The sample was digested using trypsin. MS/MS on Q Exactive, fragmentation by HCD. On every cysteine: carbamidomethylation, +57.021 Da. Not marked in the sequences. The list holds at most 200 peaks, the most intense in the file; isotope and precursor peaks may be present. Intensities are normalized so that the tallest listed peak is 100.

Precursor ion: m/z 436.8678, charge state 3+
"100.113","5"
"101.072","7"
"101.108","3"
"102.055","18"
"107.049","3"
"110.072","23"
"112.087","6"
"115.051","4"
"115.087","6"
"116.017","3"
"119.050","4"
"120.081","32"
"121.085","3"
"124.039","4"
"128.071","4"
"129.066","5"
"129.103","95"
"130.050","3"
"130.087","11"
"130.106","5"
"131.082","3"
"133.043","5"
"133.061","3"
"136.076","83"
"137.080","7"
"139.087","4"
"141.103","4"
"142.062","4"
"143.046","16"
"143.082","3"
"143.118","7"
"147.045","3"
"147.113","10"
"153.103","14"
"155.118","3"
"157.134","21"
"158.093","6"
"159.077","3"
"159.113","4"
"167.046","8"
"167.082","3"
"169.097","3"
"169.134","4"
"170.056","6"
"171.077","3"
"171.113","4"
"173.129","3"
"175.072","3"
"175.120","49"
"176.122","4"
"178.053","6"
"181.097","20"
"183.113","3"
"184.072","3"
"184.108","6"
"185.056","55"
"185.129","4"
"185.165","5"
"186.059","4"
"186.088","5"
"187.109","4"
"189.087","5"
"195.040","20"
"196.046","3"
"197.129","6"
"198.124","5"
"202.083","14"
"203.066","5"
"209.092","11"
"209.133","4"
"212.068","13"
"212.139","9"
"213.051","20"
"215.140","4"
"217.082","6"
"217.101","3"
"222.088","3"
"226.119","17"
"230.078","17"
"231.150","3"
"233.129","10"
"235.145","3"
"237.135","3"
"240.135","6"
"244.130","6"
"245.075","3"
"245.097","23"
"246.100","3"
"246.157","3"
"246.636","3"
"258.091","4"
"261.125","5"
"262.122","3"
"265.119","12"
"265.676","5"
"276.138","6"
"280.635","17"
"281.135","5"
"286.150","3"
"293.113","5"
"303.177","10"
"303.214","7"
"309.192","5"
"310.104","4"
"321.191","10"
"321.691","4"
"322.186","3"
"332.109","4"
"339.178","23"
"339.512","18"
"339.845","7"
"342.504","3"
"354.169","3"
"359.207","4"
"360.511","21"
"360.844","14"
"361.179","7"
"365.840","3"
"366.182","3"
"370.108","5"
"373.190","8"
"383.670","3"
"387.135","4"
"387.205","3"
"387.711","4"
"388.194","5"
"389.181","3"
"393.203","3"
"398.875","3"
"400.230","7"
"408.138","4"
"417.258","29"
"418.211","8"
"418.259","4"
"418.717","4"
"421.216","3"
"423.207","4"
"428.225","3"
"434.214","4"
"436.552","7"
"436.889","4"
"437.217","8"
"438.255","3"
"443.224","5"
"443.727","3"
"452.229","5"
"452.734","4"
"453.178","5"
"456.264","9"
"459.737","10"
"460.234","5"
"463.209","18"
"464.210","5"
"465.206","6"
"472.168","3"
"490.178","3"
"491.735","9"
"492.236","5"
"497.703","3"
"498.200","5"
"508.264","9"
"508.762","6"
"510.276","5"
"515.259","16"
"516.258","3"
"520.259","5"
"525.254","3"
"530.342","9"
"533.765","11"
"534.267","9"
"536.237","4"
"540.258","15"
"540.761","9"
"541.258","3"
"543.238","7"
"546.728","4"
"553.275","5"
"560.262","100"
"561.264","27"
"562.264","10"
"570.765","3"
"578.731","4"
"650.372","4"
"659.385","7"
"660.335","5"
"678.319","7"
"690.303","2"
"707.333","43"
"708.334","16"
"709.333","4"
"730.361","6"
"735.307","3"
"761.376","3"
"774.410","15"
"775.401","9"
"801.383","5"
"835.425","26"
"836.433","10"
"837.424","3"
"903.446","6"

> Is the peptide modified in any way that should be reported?
Yes, the peptide is modified: oxidation on M4.

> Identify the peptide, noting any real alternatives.
DNPM[Oxidation]KFPCQR (secure, 99%)

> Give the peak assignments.
y1 (175.120), y2 (303.177), y3 (463.209), y4 (560.262), y4(2+) (280.635), y5 (707.333), y5(2+) (354.169), y6 (835.425), y7(2+) (491.735), y8(2+) (540.258), y8(3+) (360.511), b2 (230.078), y1-NH3 (158.093), y2-NH3 (286.150), y4-NH3 (543.238), y5-NH3 (690.303), y7-CH4SO(2+) (459.737), y8-CH4SO(2+) (508.264), b2-H2O (212.068), b2-NH3 (213.051), b3-NH3 (310.104), a2 (202.083), internal-PM[Oxidation]K (373.190), internal-M[Oxidation]KF (423.207), internal-PM[Oxidation]KF (520.259), immonium Q (101.072), immonium K (101.108), immonium R-NH3 (112.087), immonium F (120.081), immonium C(cam) (133.043), immonium F iso1 (121.085), y1 iso1 (176.122), y4(2+) iso1 (281.135), y8(3+) iso1 (360.844), y8(3+) iso2 (361.179), y7-CH4SO(2+) iso1 (460.234), y3 iso1 (464.210), y7(2+) iso1 (492.236), y8-CH4SO(2+) iso1 (508.762), y8(2+) iso1 (540.761), y8(2+) iso2 (541.258), y4 iso1 (561.264), y4 iso2 (562.264), y5 iso1 (708.334), y5 iso2 (709.333), y6 iso1 (836.433)
Further peaks fit a co-eluting peptide: NKYEDEINKR (3+), giving y2 (303.214), y3 (417.258), y4 (530.342), y5 (659.385), y6 (774.410)